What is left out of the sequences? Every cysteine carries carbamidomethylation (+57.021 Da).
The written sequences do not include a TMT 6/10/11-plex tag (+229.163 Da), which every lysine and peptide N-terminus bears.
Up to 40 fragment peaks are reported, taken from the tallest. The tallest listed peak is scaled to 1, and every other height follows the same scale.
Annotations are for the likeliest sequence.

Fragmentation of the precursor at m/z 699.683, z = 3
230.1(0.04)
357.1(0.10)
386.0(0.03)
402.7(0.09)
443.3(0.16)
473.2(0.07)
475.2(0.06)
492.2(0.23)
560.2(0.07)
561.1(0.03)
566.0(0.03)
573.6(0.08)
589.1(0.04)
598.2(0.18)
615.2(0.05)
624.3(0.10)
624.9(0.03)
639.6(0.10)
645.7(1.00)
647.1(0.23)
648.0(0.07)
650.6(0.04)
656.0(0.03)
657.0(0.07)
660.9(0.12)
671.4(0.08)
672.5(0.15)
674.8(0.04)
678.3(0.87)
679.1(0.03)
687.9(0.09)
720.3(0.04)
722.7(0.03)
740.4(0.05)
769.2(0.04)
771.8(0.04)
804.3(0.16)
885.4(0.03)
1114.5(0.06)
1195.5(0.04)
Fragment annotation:
y2 473.2
y3 560.2
y5 804.3
y5++ 402.7
y7 1114.5
y8++ 615.2
b5++ 492.2
b6++ 573.6
b9++ 769.2
y10-H3PO4++ 678.3
b3-H3PO4++ 357.1
b4-H3PO4++ 386.0
b5-H3PO4 885.4
b5-H3PO4++ 443.3
b7-H3PO4 1195.5
b7-H3PO4++ 598.2
b9-H3PO4++ 720.3
b7++ or b8-H3PO4++ 647.1
y3 isotope 561.1
Proposed sequence: KGS[+79.9663]GDYM[+15.9949]PM[+15.9949]SPK
Estimated probability: 99%
Elemental formula: C79[13C]12H149N17[15N]3O29PS2
Calculated monoisotopic mass: 2096.0292 Da
Bonds covered: 6 of 11

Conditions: Sample source (organism): Homo sapiens. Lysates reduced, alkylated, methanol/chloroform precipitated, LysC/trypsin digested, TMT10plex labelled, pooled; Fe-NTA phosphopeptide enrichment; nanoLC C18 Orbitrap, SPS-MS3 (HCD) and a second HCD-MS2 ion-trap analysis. Conditions of this sample: material: liver biopsy; clinical group: chronic hepatitis C virus infection; treatment: before and after direct-acting antiviral therapy mixed in TMT plex. Mass spectrometer used: Orbitrap Fusion. Expect fragment mass errors of up to 0.5 m/z.